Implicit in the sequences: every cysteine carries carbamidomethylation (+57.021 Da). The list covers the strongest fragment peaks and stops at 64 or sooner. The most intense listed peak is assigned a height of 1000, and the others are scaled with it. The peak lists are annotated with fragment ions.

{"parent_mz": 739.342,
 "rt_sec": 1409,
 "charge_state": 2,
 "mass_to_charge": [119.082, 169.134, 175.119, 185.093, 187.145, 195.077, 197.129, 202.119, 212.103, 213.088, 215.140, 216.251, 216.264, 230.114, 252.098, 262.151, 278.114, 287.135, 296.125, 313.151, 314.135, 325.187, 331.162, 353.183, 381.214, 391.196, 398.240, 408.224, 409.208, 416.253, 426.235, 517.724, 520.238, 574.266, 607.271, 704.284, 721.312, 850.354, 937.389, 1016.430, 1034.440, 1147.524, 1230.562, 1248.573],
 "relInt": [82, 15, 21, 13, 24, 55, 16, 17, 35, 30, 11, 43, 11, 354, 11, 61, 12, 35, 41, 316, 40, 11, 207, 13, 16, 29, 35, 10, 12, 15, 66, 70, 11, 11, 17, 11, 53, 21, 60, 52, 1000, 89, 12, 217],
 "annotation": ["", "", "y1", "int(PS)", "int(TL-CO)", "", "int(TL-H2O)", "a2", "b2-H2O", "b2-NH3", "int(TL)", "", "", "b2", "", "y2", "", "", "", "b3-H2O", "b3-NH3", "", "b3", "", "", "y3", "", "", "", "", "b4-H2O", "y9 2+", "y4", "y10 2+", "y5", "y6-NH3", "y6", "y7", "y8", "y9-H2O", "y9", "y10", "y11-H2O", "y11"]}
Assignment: TQTLPSENSEESR [0.99]
Mods: none; Explained intensity: 87%; Backbone bonds with an ion: 11 of 12; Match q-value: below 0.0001; Organism: Homo sapiens; Precursor neutral mass: 1476.669 Da; Order taken from the database: T1-Q2

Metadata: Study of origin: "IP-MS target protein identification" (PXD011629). Sample conditions: material: SDS-PAGE gel band of immunoprecipitate; treatment: immunoprecipitation with monoclonal antibody; extract: antibody pull-down, in-gel digest. The proteins were cleaved with trypsin. Fragmentation: HCD.